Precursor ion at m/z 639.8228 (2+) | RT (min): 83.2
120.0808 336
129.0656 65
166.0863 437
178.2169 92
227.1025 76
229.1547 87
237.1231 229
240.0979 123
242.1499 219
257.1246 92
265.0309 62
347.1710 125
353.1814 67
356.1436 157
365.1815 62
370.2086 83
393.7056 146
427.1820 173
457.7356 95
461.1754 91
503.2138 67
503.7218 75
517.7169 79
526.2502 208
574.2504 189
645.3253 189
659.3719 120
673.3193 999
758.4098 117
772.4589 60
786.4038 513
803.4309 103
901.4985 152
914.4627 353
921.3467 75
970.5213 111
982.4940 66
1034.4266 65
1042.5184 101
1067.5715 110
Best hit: FPEEAVLQQAF (prob. 99%)
Chemical formula: C60H87N13O18 | Error: +1.4 ppm | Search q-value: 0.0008 | Neutral mass: 1277.631 Da | Residues whose order the peaks leave open: F1-E4
Peak annotations:
120.0808 336 imm. F
129.0656 65 ?
166.0863 437 y1
178.2169 92 ?
227.1025 76 internal-PE
229.1547 87 ?
237.1231 229 y2
240.0979 123 ?
242.1499 219 internal-LQ
257.1246 92 internal-QQ
265.0309 62 ?
347.1710 125 y3-H2O
353.1814 67 ?
356.1436 157 internal-PEE
365.1815 62 y3
370.2086 83 internal-LQQ
393.7056 146 ?
427.1820 173 internal-PEEA
457.7356 95 ?
461.1754 91 ?
503.2138 67 b4
503.7218 75 ?
517.7169 79 ?
526.2502 208 internal-PEEAV
574.2504 189 b5
645.3253 189 a6
659.3719 120 ?
673.3193 999 b6
758.4098 117 a7
772.4589 60 ?
786.4038 513 b7
803.4309 103 ?
901.4985 152 ?
914.4627 353 b8
921.3467 75 ?
970.5213 111 ?
982.4940 66 ?
1034.4266 65 ?
1042.5184 101 b9
1067.5715 110 ?

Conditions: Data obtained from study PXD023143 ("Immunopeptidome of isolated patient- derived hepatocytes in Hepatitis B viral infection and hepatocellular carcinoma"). The sample was prepared from Homo sapiens. The sample: extract: HLA-I bound peptides (immunoprecipitation). These peptides were analyzed without prior protease digestion. Run on Orbitrap Fusion Lumos, fragmented with HCD.